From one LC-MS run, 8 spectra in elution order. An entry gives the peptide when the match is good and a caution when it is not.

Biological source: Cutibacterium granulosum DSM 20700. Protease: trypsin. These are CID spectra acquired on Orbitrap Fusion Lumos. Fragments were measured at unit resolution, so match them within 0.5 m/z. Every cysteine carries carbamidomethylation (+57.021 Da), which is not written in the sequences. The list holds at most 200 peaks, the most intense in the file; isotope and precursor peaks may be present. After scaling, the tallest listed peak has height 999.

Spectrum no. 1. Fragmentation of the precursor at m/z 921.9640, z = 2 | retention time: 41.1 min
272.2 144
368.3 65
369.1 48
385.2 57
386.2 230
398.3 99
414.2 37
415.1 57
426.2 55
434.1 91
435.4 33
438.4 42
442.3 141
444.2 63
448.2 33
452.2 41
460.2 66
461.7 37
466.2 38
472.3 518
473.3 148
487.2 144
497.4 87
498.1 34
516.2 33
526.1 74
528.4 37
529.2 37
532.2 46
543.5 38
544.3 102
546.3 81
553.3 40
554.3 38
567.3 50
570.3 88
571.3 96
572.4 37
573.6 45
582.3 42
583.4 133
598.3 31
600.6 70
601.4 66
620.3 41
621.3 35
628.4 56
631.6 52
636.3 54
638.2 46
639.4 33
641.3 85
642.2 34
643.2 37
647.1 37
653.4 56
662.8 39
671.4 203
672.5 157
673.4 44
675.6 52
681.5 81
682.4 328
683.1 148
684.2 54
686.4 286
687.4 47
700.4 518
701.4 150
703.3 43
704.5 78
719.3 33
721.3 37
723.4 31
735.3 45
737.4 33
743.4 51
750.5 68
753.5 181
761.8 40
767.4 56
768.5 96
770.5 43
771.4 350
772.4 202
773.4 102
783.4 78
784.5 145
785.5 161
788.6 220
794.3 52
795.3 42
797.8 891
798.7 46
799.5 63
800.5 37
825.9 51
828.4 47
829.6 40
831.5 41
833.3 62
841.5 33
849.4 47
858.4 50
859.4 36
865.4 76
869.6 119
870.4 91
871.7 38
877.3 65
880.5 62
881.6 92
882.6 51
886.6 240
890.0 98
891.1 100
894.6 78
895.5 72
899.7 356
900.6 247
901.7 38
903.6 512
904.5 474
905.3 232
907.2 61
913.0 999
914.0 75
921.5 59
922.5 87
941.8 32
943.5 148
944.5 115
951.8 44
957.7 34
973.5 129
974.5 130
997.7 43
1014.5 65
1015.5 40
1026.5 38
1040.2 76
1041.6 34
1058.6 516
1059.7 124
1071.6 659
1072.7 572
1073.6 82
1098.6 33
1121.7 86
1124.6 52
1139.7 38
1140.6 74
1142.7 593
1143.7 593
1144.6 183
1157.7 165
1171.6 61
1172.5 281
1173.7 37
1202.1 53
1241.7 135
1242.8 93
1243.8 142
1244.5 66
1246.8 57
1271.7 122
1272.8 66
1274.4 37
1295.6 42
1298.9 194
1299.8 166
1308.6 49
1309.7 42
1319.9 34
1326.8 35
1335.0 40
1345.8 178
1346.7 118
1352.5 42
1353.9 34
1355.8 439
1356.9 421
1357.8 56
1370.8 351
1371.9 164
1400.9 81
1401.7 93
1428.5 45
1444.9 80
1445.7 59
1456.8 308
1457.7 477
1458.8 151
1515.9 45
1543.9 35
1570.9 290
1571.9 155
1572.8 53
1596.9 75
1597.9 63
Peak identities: 272.2 y2 | 442.3 y4 | 671.4 y6 | 784.5 y7 | 899.7 y8 | 1014.5 y9 | 1071.6 y10 | 1142.7 y11 | 1241.7 y12 | 1298.9 y13 | 1355.8 y14 | 1456.8 y15 | 797.8 y16²⁺ | 386.2 b3 | 487.2 b4 | 544.3 b5 | 601.4 b6 | 700.4 b7 | 771.4 b8 | 828.4 b9 | 943.5 b10 | 472.3 b10²⁺ | 1058.6 b11 | 1171.6 b12 | 1457.7 b15 | 1570.9 b16 | 653.4 y6-H2O | 1124.6 y11-H2O | 583.4 b6-H2O | 682.4 b7-H2O | 753.5 b8-H2O | 701.4 b7 M+1 | 772.4 b8 M+1 | 900.6 y8 M+1 | 1015.5 y9 M+1 | 1059.7 b11 M+1 | 1242.8 y12 M+1 | 1299.8 y13 M+1 | 1356.9 y14 M+1 | 1458.8 b15 M+1 | 1571.9 b16 M+1
Best match: TFHTGGVAGDDITQGLPR via the M+1 peak
Reliability: 90%
Mods: none

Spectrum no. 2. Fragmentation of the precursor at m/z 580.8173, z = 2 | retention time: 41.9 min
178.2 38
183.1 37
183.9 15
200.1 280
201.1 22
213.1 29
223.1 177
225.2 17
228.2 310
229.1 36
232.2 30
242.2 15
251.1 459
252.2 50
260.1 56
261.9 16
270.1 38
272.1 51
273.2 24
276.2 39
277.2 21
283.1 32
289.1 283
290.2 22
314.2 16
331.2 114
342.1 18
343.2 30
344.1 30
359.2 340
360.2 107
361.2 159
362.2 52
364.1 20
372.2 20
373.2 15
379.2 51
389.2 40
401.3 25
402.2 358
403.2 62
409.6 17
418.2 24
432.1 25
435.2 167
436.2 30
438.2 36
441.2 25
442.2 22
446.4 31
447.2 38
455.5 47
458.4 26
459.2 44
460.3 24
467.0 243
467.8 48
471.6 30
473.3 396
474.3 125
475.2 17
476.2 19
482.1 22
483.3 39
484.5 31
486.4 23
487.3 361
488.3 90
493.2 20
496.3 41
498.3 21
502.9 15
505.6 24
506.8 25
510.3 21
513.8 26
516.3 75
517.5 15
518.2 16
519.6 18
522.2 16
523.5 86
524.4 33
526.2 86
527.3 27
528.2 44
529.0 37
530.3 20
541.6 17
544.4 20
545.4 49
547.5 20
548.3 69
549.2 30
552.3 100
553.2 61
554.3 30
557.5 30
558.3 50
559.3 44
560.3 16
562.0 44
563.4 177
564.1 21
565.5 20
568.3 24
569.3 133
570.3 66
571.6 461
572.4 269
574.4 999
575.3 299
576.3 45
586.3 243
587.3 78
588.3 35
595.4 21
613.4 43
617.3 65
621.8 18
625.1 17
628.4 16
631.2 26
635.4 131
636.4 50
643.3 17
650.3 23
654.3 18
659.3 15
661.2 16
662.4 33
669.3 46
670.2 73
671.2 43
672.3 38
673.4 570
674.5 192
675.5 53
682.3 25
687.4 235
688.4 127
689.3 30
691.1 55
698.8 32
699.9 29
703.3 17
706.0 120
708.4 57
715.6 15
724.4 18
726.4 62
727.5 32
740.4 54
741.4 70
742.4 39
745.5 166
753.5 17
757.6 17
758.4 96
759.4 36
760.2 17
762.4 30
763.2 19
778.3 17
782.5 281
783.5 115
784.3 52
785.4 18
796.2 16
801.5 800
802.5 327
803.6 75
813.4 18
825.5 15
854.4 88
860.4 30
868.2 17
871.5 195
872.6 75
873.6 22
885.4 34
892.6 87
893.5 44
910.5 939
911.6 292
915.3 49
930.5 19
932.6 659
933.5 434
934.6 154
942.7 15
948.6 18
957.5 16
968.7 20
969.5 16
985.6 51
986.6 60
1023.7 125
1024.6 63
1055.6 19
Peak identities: 435.2 y3 | 548.3 y4 | 635.4 y5 | 782.5 y6 | 910.5 y7 | 1023.7 y8 | 251.1 b2 | 379.2 b3 | 526.2 b4 | 613.4 b5 | 726.4 b6 | 986.6 b8 | 892.6 y7-H2O | 361.2 b3-H2O | 708.4 b6-H2O | 223.1 a2 | 571.6 p-H2O²⁺ | 436.2 y3 M+1 | 527.3 b4 M+1 | 549.2 y4 M+1 | 636.4 y5 M+1 | 727.5 b6 M+1 | 783.5 y6 M+1 | 911.6 y7 M+1 | 1024.6 y8 M+1
Best match: HLQFSLPYR
Reliability: 95%
Mods: none; Mass error: +5.4 ppm

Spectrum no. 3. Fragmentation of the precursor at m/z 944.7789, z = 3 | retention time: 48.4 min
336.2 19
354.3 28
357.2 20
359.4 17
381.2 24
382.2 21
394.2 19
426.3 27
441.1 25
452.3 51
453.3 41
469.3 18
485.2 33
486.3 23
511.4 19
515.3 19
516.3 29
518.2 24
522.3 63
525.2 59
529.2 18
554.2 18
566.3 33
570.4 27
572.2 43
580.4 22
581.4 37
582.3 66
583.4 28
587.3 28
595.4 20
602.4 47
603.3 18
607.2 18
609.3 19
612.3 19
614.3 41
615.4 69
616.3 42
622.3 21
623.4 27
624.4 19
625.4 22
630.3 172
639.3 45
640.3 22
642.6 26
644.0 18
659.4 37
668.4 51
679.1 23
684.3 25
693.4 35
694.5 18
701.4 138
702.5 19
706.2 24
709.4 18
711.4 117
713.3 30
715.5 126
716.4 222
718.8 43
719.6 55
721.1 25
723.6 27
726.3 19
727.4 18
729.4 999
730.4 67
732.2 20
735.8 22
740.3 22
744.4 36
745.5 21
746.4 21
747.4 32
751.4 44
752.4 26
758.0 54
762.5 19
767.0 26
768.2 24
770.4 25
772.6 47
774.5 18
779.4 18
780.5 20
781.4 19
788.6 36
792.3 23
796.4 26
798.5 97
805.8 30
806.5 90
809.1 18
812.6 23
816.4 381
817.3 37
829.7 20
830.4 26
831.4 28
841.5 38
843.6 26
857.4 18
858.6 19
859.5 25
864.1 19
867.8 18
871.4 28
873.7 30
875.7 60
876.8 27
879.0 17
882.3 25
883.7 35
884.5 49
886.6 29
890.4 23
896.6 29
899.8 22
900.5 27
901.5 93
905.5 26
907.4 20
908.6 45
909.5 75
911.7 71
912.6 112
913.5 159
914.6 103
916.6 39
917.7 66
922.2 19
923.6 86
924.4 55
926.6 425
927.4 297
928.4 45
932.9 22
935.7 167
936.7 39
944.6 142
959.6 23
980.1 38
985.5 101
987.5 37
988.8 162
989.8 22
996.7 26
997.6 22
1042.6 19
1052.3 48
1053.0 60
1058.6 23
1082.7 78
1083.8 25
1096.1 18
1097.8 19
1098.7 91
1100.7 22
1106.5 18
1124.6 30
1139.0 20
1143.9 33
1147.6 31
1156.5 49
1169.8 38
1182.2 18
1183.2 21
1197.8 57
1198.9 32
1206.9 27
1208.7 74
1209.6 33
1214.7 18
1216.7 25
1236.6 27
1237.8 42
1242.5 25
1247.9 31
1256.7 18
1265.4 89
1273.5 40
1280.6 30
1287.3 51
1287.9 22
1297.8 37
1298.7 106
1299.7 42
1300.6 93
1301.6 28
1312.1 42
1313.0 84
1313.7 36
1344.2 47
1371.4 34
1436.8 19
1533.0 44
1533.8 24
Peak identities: -
Best match: no peptide assigned

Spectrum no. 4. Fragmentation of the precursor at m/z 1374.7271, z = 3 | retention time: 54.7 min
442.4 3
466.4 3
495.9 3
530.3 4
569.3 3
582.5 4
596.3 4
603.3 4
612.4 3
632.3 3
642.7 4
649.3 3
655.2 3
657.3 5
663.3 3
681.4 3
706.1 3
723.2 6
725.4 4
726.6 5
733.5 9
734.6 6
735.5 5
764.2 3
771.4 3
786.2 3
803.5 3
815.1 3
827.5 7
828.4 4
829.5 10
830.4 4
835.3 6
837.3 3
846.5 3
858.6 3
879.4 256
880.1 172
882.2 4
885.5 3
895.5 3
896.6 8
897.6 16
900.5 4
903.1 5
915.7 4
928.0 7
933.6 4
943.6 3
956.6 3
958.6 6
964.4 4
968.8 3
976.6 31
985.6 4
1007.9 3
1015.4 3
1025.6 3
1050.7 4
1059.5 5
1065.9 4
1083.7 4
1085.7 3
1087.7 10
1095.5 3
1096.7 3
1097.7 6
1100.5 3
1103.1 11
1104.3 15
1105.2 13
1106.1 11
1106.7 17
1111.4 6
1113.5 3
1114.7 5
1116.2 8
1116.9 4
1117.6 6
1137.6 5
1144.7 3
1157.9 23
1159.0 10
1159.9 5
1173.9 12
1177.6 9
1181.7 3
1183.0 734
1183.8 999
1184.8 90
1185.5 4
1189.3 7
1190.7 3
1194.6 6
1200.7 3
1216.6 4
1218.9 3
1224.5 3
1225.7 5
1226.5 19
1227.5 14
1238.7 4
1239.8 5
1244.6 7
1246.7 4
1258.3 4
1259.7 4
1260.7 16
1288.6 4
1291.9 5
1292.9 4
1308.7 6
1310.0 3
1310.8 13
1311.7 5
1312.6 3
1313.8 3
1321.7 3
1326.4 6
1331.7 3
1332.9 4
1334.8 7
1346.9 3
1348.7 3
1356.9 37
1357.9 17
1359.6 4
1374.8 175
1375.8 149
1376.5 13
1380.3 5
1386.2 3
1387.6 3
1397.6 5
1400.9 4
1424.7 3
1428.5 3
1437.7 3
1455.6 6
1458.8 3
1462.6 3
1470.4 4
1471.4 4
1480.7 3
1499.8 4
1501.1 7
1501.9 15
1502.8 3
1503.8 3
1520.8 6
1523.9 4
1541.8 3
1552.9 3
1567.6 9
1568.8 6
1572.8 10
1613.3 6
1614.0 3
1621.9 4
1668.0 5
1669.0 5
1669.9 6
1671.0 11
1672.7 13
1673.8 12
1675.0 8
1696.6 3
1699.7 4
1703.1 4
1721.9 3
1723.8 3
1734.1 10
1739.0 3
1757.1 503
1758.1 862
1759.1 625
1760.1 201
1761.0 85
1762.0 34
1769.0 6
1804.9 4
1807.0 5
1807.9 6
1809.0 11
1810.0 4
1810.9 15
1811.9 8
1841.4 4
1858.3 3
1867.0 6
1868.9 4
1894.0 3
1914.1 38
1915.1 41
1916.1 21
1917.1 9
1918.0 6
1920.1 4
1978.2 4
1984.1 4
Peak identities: -
Best match: no reliable match

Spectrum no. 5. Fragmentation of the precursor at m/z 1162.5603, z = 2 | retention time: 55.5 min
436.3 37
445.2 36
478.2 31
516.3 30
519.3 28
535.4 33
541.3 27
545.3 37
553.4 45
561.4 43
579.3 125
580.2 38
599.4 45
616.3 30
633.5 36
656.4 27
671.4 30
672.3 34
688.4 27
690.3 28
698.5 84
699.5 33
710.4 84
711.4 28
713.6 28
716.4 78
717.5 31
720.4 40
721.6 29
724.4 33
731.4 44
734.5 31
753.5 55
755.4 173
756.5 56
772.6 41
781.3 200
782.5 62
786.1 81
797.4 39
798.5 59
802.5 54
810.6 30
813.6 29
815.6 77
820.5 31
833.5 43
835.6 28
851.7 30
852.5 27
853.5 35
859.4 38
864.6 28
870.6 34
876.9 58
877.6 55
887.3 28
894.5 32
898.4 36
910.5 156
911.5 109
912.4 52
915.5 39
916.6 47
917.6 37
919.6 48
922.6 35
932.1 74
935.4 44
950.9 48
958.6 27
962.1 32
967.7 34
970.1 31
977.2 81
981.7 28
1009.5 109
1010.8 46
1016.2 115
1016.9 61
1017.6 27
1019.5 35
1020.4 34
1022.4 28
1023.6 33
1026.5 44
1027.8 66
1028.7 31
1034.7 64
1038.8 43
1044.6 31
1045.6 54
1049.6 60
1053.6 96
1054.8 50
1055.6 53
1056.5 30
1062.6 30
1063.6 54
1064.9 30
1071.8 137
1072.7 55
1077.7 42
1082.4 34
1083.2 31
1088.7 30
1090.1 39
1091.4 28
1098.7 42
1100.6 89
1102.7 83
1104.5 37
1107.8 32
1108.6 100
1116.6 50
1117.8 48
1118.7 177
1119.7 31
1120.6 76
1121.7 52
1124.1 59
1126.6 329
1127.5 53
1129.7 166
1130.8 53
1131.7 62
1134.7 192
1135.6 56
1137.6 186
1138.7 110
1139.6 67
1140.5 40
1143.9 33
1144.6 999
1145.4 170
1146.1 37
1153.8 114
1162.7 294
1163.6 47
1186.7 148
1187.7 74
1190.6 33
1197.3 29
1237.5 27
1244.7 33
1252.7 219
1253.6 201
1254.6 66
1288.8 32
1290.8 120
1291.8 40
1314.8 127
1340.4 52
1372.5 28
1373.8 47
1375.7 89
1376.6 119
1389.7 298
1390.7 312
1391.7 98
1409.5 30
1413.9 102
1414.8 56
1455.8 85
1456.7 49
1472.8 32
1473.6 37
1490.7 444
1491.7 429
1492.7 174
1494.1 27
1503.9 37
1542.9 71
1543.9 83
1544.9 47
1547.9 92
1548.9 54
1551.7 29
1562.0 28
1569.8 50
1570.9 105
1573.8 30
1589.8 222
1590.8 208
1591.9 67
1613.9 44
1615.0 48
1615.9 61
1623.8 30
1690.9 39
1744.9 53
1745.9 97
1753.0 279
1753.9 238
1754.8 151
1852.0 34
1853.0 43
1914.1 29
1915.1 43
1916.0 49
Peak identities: -
Best match: not identified

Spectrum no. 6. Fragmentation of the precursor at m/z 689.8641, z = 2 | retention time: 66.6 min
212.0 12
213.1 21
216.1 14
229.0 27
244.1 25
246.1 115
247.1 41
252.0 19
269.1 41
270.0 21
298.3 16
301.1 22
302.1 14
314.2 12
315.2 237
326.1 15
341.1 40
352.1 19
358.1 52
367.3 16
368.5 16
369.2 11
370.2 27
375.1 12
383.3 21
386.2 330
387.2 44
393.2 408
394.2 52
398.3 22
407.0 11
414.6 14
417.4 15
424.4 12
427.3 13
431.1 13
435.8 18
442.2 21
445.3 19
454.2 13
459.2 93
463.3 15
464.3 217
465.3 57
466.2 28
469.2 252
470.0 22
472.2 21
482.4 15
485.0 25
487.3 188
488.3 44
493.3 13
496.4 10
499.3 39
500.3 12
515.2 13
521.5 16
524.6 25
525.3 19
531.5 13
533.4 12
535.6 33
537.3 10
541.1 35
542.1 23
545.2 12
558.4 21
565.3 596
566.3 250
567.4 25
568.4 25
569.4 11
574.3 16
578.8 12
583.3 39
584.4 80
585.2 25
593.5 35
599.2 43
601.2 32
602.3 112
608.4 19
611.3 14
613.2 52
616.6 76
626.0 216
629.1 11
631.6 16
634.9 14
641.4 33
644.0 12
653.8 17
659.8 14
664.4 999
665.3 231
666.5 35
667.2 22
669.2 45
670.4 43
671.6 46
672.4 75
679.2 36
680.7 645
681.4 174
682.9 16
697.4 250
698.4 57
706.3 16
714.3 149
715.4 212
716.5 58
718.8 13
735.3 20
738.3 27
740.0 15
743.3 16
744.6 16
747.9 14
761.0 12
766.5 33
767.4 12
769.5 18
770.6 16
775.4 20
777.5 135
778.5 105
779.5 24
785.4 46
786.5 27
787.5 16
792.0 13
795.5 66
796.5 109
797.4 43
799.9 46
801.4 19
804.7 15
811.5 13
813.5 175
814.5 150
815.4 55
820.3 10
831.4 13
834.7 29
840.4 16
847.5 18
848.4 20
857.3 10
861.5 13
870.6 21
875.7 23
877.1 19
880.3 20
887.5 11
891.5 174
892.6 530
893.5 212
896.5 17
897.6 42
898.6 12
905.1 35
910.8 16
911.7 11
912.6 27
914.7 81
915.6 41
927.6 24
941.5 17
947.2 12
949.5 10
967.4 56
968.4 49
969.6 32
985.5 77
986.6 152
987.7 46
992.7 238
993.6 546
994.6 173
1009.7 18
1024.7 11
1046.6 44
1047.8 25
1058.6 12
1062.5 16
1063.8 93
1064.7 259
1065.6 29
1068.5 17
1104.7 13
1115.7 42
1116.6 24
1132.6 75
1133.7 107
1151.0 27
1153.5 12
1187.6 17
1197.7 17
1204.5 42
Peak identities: 246.1 y2 | 393.2 y3 | 464.3 y4 | 565.3 y5 | 664.4 y6 | 777.5 y7 | 891.5 y8 | 992.7 y9 | 315.2 b3 | 386.2 b4 | 487.3 b5 | 601.2 b6 | 714.3 b7 | 813.5 b8 | 985.5 b10 | 1132.6 b11 | 469.2 b5-H2O | 583.3 b6-H2O | 697.4 b7-NH3 | 796.5 b8-NH3 | 459.2 a5 | 680.7 p-H2O²⁺ | 387.2 b4 M+1 | 394.2 y3 M+1 | 465.3 y4 M+1 | 488.3 b5 M+1 | 566.3 y5 M+1 | 665.3 y6 M+1 | 698.4 b7-NH3 M+1 | 797.4 b8-NH3 M+1
Best match: AGWATNIVTAFAR via the M+1 peak
Reliability: 90%
Mods: none

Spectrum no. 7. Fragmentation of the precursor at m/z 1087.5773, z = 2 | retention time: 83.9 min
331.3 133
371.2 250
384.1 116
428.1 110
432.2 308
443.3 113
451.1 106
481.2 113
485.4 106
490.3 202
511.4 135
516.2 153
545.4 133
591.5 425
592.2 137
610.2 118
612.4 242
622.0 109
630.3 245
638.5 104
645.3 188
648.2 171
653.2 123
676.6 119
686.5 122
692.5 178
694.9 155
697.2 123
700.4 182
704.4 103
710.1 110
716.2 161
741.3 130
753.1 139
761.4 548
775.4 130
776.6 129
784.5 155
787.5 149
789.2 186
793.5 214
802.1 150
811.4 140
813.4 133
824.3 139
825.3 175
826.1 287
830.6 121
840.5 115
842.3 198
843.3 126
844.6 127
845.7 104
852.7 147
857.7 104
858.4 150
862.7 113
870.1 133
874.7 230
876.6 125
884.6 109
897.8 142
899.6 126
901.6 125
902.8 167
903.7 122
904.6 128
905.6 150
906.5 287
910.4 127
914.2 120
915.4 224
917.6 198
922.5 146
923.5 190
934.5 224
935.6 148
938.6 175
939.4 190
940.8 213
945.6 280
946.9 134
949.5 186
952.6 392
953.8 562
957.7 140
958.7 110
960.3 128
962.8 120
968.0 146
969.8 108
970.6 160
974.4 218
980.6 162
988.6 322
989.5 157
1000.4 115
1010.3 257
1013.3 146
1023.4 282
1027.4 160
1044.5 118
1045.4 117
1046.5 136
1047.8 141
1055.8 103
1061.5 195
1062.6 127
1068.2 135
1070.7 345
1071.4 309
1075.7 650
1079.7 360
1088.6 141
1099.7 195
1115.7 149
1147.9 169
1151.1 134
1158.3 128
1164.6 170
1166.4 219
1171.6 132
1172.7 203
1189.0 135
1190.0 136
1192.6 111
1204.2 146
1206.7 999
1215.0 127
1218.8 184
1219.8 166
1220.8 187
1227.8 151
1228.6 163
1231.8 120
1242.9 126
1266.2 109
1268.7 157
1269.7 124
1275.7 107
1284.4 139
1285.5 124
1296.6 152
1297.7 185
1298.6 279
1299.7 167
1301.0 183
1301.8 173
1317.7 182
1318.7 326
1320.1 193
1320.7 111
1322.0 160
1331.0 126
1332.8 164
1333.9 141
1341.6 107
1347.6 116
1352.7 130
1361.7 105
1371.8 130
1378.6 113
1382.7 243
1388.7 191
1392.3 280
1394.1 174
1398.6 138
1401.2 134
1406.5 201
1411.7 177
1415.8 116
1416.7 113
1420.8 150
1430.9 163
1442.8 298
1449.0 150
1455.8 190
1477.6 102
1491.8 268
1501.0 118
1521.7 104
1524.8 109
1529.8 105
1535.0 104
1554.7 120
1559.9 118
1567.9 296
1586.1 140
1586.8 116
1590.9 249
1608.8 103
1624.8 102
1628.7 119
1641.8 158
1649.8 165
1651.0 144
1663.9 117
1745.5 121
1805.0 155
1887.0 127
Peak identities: -
Best match: unknown

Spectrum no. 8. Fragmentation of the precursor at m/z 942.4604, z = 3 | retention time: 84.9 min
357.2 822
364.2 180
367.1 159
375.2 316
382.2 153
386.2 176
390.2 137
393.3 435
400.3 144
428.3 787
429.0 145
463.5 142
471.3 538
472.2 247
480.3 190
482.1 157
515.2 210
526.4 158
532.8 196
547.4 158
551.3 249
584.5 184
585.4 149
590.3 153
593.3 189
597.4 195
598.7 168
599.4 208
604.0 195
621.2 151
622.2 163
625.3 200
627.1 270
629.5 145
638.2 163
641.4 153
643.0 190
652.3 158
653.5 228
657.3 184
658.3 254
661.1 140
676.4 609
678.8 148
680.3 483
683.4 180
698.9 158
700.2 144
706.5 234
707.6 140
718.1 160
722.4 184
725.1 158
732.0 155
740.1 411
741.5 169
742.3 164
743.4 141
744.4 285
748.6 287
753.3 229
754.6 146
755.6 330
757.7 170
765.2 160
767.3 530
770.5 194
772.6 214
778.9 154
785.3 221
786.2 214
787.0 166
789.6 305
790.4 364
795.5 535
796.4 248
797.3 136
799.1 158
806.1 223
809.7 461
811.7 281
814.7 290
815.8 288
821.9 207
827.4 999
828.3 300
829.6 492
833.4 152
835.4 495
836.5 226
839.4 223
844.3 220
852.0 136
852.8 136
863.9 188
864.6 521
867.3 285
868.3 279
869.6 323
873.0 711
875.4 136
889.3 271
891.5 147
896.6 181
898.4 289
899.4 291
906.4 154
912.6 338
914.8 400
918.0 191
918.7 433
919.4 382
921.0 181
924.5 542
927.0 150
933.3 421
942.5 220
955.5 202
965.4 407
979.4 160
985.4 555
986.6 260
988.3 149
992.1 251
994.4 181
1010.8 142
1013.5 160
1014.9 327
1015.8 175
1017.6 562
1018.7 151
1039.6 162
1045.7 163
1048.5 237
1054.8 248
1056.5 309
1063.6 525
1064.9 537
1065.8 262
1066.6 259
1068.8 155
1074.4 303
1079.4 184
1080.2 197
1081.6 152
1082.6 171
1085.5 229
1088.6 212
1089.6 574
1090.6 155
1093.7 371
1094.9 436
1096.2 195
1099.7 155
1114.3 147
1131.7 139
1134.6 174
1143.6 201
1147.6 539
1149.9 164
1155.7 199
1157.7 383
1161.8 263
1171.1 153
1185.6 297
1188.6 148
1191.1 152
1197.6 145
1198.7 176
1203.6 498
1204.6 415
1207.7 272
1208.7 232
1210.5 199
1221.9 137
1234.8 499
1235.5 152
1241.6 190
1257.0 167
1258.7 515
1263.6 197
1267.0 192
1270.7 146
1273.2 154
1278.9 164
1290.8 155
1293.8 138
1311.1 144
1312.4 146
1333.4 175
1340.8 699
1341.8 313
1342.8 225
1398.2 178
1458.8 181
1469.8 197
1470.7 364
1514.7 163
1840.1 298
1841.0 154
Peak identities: -
Best match: no confident match